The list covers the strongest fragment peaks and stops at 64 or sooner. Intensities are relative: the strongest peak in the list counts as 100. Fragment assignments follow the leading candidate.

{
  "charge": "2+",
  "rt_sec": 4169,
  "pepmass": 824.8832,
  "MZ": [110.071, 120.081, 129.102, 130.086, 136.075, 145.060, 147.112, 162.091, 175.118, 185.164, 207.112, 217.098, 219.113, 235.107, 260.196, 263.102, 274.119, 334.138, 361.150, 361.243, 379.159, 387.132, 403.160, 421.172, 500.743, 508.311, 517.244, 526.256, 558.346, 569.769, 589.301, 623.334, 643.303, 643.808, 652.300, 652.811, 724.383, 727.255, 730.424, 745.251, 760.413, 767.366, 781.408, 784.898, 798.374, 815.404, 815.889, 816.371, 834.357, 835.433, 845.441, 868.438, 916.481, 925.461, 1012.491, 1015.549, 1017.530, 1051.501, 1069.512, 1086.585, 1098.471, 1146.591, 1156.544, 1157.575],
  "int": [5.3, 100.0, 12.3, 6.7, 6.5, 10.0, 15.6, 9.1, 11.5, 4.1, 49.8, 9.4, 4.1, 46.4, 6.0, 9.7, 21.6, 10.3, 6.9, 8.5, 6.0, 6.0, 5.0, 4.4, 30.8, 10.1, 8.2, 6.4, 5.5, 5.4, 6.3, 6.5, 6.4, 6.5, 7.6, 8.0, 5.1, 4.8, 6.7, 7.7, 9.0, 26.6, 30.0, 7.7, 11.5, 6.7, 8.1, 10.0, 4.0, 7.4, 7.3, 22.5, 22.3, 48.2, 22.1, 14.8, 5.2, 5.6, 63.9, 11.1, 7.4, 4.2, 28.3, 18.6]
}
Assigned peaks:
mz,ion
175.118,y1
589.301,y4
815.404,y6
500.743,y8++
767.366,y13++
263.102,b2
334.138,b3
421.172,b4
834.357,b8
798.374,y6-NH3
1098.471,y9-NH3
403.160,b4-H2O
235.107,a2
816.371,parent-NH3++
120.081,imm F
Best match: DFASIDNAPEERER
Match confidence: 0.99
Modifications: none
Chemical formula: C68H105N21O27
Error: +1.8 ppm
Explained intensity: 32%
Backbone bonds with an ion: 8 of 13
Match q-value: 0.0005

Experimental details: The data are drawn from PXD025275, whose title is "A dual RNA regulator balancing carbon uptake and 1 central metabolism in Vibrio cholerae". Sample source (organism): Vibrio cholerae O1 biovar El Tor str. N16961. Experimental condition: material: cell lysate immunoprecipitate; genotype: wild type with empty vector control; treatment: anti-FLAG pull-down; medium: LB; time: mid-log phase. The digesting enzyme was trypsin. Fragmentation: HCD; instrument: Q Exactive Plus.